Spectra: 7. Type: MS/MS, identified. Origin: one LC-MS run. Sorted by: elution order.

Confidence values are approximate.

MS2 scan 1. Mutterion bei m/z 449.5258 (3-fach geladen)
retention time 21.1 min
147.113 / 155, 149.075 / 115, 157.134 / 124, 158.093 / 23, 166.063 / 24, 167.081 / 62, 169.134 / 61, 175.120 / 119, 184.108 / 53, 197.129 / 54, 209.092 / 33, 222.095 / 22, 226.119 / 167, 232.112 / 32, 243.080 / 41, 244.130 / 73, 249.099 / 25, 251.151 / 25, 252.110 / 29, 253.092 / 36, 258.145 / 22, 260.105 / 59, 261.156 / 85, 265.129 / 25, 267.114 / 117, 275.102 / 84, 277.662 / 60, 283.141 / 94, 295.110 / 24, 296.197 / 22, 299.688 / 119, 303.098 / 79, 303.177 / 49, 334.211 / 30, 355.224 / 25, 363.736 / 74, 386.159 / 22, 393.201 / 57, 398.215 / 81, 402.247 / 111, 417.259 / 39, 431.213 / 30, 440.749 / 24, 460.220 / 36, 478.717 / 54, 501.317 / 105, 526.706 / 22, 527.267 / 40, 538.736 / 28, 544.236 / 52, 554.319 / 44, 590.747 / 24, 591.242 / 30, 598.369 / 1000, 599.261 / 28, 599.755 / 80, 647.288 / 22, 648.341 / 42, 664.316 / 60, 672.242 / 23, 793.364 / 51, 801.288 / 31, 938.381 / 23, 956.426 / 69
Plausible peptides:
1. MQMYEHEHNK (firm, 99%)
Explained intensity: 22%
Protein match: Proteasome beta subunit (100101166, Q1HQ18)
Measured neutral mass: 1345.556 Da
Annotation:
  147.113 y1
  232.112 a2
  243.080 b2-17
  244.130 y2-17
  260.105 b2
  261.156 y2
  398.215 y3
  478.717 y7^2
  527.267 y4
  544.236 y8^2
  599.261 y9-18^2
  599.755 y9-17^2
  647.288 y5-17
  664.316 y5
  793.364 y6
  956.426 y7
Probably co-isolated: GDKPVVAGR (2+), giving y1 175.120, y3 303.177, y4 402.247, y5 501.317, y6 598.369

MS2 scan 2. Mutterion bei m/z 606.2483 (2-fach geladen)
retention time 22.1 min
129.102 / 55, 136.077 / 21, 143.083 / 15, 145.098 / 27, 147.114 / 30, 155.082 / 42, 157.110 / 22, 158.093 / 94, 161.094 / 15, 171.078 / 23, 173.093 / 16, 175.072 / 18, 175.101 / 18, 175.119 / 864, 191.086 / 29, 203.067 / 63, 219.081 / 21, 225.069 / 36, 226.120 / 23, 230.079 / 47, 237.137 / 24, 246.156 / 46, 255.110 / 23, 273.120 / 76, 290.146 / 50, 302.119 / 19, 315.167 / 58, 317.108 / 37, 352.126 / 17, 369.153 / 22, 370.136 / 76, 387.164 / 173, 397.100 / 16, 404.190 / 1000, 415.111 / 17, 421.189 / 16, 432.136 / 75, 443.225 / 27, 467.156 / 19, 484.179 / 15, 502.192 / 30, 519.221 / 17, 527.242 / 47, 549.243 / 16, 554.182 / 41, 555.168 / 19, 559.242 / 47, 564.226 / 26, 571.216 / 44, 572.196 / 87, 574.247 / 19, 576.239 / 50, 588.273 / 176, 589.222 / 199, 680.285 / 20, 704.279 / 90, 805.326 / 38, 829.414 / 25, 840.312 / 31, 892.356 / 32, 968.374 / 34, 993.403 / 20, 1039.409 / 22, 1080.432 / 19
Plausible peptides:
1. ATAGAC(cam)MQC(cam)NK (good, 90%)
Explained intensity: 8%
Measured neutral mass: 1210.482 Da
Annotation:
  129.102 y1-18
  145.098 a2
  147.114 y1
  155.082 b2-18
  173.093 b2
  226.120 b3-18
  421.189 y3
  549.243 y4
  680.285 y5
  840.312 y6
  968.374 y8
  1039.409 y9

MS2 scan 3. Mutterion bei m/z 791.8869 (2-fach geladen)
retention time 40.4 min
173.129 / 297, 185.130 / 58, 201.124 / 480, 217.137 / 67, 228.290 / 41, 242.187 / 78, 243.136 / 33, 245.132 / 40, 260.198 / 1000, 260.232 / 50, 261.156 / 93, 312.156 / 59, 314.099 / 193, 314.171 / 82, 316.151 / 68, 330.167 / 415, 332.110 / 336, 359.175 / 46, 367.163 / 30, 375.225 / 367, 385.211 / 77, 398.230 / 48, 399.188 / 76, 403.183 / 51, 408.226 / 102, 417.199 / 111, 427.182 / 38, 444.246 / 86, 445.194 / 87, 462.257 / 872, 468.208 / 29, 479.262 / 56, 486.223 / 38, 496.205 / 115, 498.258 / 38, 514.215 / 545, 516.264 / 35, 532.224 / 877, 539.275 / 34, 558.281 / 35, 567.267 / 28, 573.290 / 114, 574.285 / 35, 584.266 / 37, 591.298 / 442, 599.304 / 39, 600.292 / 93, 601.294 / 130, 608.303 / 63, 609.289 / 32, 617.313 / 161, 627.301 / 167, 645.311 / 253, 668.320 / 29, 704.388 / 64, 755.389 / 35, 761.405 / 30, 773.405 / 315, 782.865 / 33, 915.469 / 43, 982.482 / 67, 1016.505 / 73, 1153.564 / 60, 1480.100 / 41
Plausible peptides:
1. MINAHTSLNPNNEK (good, 90%)
Explained intensity: 9%
Protein match: Tetraspanin (A0A8R1WEL1)
Measured neutral mass: 1581.759 Da
Annotation:
  217.137 a2
  245.132 b2
  359.175 b3
  539.275 a5
  567.267 b5
  584.266 y5-17
  601.294 y5
  645.311 b12-18^2
  668.320 b6
  982.482 b9
  1016.505 y9
  1153.564 y10

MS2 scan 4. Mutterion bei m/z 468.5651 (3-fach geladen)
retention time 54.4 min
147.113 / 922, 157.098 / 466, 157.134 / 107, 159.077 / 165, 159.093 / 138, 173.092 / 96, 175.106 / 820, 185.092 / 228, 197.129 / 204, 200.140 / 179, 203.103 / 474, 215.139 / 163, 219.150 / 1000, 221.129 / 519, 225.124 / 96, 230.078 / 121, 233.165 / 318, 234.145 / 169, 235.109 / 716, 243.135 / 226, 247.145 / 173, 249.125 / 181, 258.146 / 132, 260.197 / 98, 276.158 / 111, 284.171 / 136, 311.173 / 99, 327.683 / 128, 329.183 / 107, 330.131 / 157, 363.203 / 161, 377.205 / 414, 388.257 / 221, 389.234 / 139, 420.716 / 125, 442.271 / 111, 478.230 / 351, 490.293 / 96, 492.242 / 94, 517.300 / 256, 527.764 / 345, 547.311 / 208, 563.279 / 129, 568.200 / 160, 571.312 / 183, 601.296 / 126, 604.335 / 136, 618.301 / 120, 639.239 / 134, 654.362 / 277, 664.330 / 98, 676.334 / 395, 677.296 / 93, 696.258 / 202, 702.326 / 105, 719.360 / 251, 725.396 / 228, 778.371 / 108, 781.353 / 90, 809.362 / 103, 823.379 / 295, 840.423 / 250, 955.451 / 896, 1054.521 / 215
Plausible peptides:
1. TTFVDDAHEAGLK (firm, 99%)
Explained intensity: 52%
Protein match: glycerophosphodiester phosphodiesterase (BmGlpQ, Q7YZB5)
Measured neutral mass: 1402.673 Da
Annotation:
  147.113 y1
  175.106 a2
  185.092 b2-18
  203.103 b2
  219.150 internal FV-28
  221.129 internal TF-28
  247.145 internal FV
  249.125 internal TF
  260.197 y2
  327.683 y6^2
  330.131 internal VDD
  363.203 y7^2
  388.257 y4
  420.716 y8^2
  478.230 y9^2
  517.300 y5
  527.764 y10^2
  601.296 y11^2
  654.362 y6
  725.396 y7
  840.423 y8
  955.451 y9
  1054.521 y10
Probably co-isolated: AKELEIDNITEK (3+), giving b2 200.140, y2 276.158, b3 329.183, y3 377.205, b4 442.271, y4 490.293, b5 571.312, y5 604.335, y6 719.360

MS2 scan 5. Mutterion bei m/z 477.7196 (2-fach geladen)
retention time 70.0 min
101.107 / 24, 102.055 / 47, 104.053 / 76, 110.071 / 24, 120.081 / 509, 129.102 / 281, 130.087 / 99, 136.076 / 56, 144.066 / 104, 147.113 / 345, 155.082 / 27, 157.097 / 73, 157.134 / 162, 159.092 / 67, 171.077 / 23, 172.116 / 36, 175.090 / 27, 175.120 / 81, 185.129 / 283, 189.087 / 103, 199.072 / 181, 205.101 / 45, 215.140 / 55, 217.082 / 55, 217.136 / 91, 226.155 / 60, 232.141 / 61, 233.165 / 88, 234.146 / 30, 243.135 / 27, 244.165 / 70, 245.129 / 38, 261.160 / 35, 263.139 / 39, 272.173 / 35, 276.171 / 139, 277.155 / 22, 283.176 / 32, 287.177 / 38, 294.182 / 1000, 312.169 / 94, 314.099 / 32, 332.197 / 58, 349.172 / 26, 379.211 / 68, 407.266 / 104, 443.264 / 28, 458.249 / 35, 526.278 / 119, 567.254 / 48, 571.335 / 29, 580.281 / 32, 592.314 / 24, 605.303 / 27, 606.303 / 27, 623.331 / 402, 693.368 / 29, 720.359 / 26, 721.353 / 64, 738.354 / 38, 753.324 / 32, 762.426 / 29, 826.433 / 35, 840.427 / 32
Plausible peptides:
1. DTDPFFGR (firm, 99%)
Explained intensity: 29%
Measured neutral mass: 953.425 Da
Annotation:
  120.081 immonium F
  175.120 y1
  189.087 a2
  199.072 b2-18
  217.082 b2
  232.141 y2
  312.169 y5^2
  314.099 b3-18
  379.211 y3
  526.278 y4
  606.303 y5-17
  623.331 y5
  738.354 y6

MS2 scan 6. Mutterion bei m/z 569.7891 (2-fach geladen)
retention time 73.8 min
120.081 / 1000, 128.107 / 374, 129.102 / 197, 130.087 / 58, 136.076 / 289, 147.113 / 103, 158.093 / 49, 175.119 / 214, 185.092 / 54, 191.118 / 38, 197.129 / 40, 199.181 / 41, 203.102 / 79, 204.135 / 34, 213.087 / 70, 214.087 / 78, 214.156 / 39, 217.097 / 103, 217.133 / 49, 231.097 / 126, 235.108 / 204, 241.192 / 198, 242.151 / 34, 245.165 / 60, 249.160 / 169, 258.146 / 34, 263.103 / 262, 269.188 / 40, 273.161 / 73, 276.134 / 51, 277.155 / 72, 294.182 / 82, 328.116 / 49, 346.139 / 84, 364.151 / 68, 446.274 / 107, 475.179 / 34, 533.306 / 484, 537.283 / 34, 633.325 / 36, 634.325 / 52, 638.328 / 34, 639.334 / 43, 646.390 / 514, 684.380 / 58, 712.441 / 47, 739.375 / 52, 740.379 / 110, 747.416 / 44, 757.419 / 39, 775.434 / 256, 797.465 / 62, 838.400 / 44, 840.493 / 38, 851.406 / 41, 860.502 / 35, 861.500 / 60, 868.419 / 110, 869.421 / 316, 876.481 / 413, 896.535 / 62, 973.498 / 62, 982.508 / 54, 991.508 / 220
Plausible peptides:
1. FDTELSSLAR (firm, 99%)
Explained intensity: 54%
Protein match: PI-PLC X domain-containing protein 1 (101743953, A0A8R2DQ90)
Measured neutral mass: 1137.564 Da
Annotation:
  120.081 immonium F
  158.093 y1-17
  175.119 y1
  203.102 internal TE-28
  213.087 internal TE-18
  231.097 internal TE
  235.108 a2
  263.103 b2
  346.139 b3-18
  364.151 b3
  446.274 y4
  475.179 b4-18
  533.306 y5
  646.390 y6
  757.419 y7-18
  775.434 y7
  876.481 y8
  973.498 y9-18
  991.508 y9

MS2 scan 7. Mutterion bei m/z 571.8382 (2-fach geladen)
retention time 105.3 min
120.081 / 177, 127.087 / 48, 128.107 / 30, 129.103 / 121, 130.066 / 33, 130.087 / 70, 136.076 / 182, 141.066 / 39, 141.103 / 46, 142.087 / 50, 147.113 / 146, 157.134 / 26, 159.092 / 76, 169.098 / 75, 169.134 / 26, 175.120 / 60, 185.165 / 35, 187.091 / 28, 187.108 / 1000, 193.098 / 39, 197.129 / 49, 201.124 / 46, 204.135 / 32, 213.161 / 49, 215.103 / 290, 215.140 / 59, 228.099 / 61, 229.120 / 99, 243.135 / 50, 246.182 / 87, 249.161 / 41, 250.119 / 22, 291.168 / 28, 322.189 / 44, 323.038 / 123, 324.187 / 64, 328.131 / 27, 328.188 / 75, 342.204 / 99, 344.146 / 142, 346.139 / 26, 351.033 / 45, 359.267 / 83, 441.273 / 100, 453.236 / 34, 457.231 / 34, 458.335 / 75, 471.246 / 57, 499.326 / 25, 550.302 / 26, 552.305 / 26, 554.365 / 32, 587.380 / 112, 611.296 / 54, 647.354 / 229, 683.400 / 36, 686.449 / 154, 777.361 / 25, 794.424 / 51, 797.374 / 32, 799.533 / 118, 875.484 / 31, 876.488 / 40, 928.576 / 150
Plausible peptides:
1. DVELVEVLVK (firm, 99%)
Explained intensity: 60%
Measured neutral mass: 1141.662 Da
Annotation:
  129.103 y1-18
  130.087 y1-17
  147.113 y1
  185.165 internal LV-28
  187.108 a2
  201.124 internal VE-28
  213.161 internal LV
  215.103 b2
  215.140 internal EL-28
  229.120 internal VE
  243.135 internal EL
  246.182 y2
  328.188 internal VEV
  342.204 internal VEL
  344.146 b3
  359.267 y3
  441.273 internal VELV
  457.231 b4
  458.335 y4
  471.246 internal ELVE
  587.380 y5
  686.449 y6
  799.533 y7
  928.576 y8

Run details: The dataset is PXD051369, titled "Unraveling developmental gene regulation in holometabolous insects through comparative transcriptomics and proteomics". The origin of the sample is Bombyx mori. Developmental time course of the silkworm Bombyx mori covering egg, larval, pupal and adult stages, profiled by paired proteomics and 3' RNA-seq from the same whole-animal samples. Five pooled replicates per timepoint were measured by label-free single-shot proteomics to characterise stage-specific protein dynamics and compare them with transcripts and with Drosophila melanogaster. Experimental condition: material: whole animal; time: pupa, day 3 post-pupation; stage: pupa. Digest: trypsin. Spectra were recorded on Orbitrap Exploris 480 using HCD fragmentation.